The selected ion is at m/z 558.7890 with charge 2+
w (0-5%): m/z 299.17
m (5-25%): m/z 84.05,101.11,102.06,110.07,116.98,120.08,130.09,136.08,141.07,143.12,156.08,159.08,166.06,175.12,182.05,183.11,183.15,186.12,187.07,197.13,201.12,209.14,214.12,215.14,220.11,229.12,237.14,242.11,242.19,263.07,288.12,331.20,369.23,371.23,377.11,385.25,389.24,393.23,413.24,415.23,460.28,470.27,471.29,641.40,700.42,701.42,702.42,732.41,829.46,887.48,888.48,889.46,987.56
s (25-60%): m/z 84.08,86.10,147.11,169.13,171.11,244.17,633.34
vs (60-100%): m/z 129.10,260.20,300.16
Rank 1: DM[+15.9949]NVAVAGVPK
Chance of being right: 90%
Molecular formula: C47H81N13O16S
Precursor mass error: -0.9 ppm
Matched intensity: 19%
Cleavages seen: 5 of 10
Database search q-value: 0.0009
Protein: Pyrophosphate-dependent phosphofructose kinase (Esi_0437_0013, D7G165)
Location: 378-388
Organism: Ectocarpus siliculosus
Neutral mass: 1115.563 Da
Peaks accounted for:
  147.11 y1
  244.17 y2
  641.40 y7
  263.07 b2
  377.11 b3
  129.10 y1-H2O
  130.09 y1-NH3
  84.08 imm. K-NH3
  101.11 imm. K

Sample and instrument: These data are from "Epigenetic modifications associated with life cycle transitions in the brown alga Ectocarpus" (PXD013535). Species sampled: Ectocarpus siliculosus. The sample: strain: Ec32; material: histones from isolated nuclei; extract: acid-extracted histones, SDS-PAGE gel band, protease digest. enzyme=trypsin. For these measurements the instrument was Q Exactive HF-X and fragmentation was done by HCD.